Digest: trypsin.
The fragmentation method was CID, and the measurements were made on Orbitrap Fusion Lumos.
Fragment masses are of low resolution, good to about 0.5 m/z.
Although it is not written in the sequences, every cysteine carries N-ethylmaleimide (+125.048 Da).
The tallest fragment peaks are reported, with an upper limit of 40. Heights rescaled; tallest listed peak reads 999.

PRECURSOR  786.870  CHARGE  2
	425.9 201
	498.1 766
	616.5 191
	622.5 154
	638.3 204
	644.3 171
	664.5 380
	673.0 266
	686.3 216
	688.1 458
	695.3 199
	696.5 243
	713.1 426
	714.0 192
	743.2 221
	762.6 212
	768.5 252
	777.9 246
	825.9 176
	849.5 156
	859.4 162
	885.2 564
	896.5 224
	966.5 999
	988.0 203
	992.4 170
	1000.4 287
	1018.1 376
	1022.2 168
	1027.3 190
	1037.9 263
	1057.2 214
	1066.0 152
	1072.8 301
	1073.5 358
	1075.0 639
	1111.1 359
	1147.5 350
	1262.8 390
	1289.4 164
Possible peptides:
  FYDFDGDNTPIIR - 0.99
Formula: C72H101N17O23
Calculated mass: 1571.7256 Da
Explained intensity: 37%
Cleavages seen: 5 of 12
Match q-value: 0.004
Specificity: one end was not made by the enzyme
Peak assignments: 425.9 b3, 498.1 y4, 688.1 b5, 713.1 y6, 714.0 y6 isotope, 777.9 p-H2O 2+, 885.2 y8, 1000.4 y9, 1057.2 b9-H2O, 1075.0 b9, 1147.5 y10